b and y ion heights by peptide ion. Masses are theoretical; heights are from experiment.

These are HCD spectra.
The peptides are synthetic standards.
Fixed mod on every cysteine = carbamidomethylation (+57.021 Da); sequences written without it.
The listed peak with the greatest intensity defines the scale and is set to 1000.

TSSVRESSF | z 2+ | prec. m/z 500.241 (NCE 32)
[811.394 1000] y7
[898.427 390] y8
[166.086 360] y1
[189.087 230] b2
[724.362 210] y6
[625.294 200] y5
[834.395 150] b8
[253.118 120] y2
[747.363 110] b7
[531.289 30] b5
[660.331 30] b6

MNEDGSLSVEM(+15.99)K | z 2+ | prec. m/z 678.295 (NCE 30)
[246.091 1000] b2
[866.429 840] y8
[981.456 840] y9
[1110.498 830] y10
[609.291 790] y5
[722.375 480] y6
[294.148 410] y2
[423.191 380] y3
[375.133 350] b3
[1224.541 260] y11
[522.259 250] y4
[809.407 240] y7
[490.160 160] b4
[147.113 120] y1
[612.774 120] y11(2+)
[634.214 30] b6
[747.298 30] b7

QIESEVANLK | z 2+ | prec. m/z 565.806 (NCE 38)
[445.277 1000] y4
[147.113 733] y1
[544.345 667] y5
[374.240 645] y3
[260.197 600] y2
[760.420 511] y7
[889.463 489] y8
[673.388 244] y6
[242.150 111] b2
[371.193 67] b3
[1002.547 44] y9

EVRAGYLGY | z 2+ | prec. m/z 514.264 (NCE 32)
[182.081 1000] y1
[239.103 760] y2
[676.341 550] b6
[789.425 420] b7
[846.447 390] b8
[513.278 70] b5
[385.219 60] b3
[799.410 60] y7
[352.187 30] y3

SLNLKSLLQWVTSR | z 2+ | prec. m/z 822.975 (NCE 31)
[1089.605 1000] y9
[315.166 560] b3
[1217.700 400] y10
[889.489 320] y7
[1002.573 260] y8
[776.405 230] y6
[722.917 210] y12(2+)
[609.354 190] y10(2+)
[201.123 180] b2
[648.346 160] y5
[428.250 140] b4
[363.199 130] y3
[462.267 120] y4
[665.896 100] y11(2+)
[643.377 90] b6
[175.119 80] y1
[1330.784 80] y11
[756.461 60] b7
[869.545 50] b8
[1444.827 50] y12
[262.151 40] y2
[779.459 40] y13(2+)
[556.345 30] b5
[997.604 30] b9
[1282.752 30] b11
[1183.683 20] b10

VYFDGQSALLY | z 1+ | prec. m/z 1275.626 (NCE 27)
[981.468 1000] b9
[868.384 870] b8
[710.314 510] b6
[1094.552 370] b10
[797.346 340] b7
[263.139 210] b2
[525.234 190] b4
[582.256 110] b5
[410.207 80] b3
[295.165 60] y2
[1013.494 60] y9
[694.377 40] y6
[866.425 40] y8

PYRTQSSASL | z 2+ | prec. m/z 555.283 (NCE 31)
[891.432 1000] b8
[219.134 960] y2
[132.102 450] y1
[978.464 410] b9
[410.701 340] b7(2+)
[820.395 320] b7
[733.363 250] b6
[489.736 220] b9(2+)
[367.185 210] b6(2+)
[446.220 210] b8(2+)
[646.331 180] b5

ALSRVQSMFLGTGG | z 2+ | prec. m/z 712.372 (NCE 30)
[1020.530 1000] b9
[1133.614 890] b10
[873.461 620] b8
[1190.635 440] b11
[234.108 290] y3
[655.389 290] b6
[291.130 230] y4
[510.768 230] b9(2+)
[133.061 210] y2
[404.214 200] y5
[272.160 150] b3
[742.421 140] b7
[437.234 100] b8(2+)
[527.330 80] b5
[551.282 80] y6
[428.262 60] b4
[567.310 60] b10(2+)
[595.821 60] b11(2+)
[646.345 60] b12(2+)
[1239.615 50] y12
[185.128 40] b2
[371.714 30] b7(2+)

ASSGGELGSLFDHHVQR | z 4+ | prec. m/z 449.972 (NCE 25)
[598.302 1000] y10(2+)
[654.844 350] y11(2+)
[469.733 320] y7(2+)
[569.791 250] y9(2+)
[526.275 190] y8(2+)
[159.076 160] b2
[776.387 160] y14(2+)
[747.876 140] y13(2+)
[338.686 130] y5(2+)
[489.194 90] b6
[546.938 80] y15(3+)
[396.199 70] y6(2+)
[539.305 70] y4
[399.204 60] y10(3+)
[380.197 50] y9(3+)
[517.927 50] y14(3+)
[676.364 50] y5
[719.365 50] y12(2+)
[175.119 40] y1
[351.186 40] y8(3+)
[402.246 40] y3
[436.898 40] y11(3+)
[303.178 30] y2
[575.948 30] y16(3+)
[791.391 30] y6
[303.130 20] b4
[313.491 20] y7(3+)
[498.920 20] y13(3+)
[938.459 20] y7
[270.156 10] y4(2+)
[746.332 10] b9

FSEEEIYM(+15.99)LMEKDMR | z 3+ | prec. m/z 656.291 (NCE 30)
[306.159 1000] y2
[910.399 720] y14(2+)
[866.883 630] y13(2+)
[235.108 440] b2
[616.777 380] y9(2+)
[802.362 380] y12(2+)
[737.841 340] y11(2+)
[922.448 290] y7
[673.319 280] y10(2+)
[809.364 210] y6
[1232.547 190] y9
[175.119 180] y1
[1069.484 160] y8
[535.246 150] y8(2+)
[678.324 150] y5
[549.281 140] y4
[493.193 60] b4
[421.186 50] y3

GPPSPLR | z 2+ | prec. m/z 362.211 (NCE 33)
[569.341 1000] y5
[175.119 270] y1
[472.288 230] y4
[155.081 210] b2
[385.256 100] y3
[236.648 40] y4(2+)
[288.203 30] y2
[333.700 30] y6(2+)
[285.174 20] y5(2+)
[252.134 10] b3

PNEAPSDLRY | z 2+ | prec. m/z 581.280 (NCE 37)
[451.266 1000] y3
[750.378 900] y6
[212.103 530] b2
[341.146 410] b3
[821.415 330] y7
[1064.501 310] y9
[950.458 210] y8
[412.183 90] b4
[653.325 90] y5
[182.081 60] y1
[375.693 60] y6(2+)
[338.182 50] y2
[566.293 40] y4

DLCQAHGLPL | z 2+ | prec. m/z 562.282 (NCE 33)
[229.155 1000] y2
[895.409 230] b8
[782.325 200] b7
[132.102 70] y1
[229.118 60] b2
[725.304 40] b6
[389.149 30] b3
[588.245 30] b5
[536.319 20] y5
[735.415 20] y7
[391.666 10] b7(2+)
[607.356 10] y6

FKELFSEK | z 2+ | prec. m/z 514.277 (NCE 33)
[752.383 1000] y6
[147.113 370] y1
[440.742 280] y7(2+)
[623.340 280] y5
[880.477 260] y7
[363.187 250] y3
[510.256 240] y4
[276.171 150] b2
[405.213 120] b3
[518.297 40] b4
[376.695 20] y6(2+)
[665.366 20] b5